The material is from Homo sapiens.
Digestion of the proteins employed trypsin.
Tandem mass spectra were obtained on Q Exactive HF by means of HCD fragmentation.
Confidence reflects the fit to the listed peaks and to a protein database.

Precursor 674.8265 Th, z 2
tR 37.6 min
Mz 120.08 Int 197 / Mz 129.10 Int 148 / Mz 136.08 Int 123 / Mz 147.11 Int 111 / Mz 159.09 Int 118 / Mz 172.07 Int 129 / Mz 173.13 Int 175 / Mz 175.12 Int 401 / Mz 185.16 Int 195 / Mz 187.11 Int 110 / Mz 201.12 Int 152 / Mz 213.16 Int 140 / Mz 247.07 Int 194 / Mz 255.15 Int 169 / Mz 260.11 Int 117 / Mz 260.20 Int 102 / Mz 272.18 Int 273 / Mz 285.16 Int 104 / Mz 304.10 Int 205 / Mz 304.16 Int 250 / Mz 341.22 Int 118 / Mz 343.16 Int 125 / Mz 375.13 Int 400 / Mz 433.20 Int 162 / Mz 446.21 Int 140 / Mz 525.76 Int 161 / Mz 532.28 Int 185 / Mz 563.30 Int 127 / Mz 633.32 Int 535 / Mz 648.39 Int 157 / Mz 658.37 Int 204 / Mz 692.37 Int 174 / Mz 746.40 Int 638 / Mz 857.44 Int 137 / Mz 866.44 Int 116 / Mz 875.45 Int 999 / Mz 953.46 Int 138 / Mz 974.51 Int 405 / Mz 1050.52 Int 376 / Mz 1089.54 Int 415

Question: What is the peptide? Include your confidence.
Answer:
#1 AGMDVELTVEER, probability 0.99

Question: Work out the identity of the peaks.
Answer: {"internal TV-CO": 173.13, "y1": 175.12, "internal TV": 201.12, "internal MD": 247.07, "b3": 260.11, "internal GMD": 304.10, "y2": 304.16, "b4": 375.13, "y3": 433.20, "y4": 532.28, "y5": 633.32, "y6": 746.40, "y7-H2O": 857.44, "y7": 875.45, "y8": 974.51, "y9": 1089.54}

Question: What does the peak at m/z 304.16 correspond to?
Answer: The identity of the m/z 304.16 peak is y2: the last 2 residues (ER), charge 1+.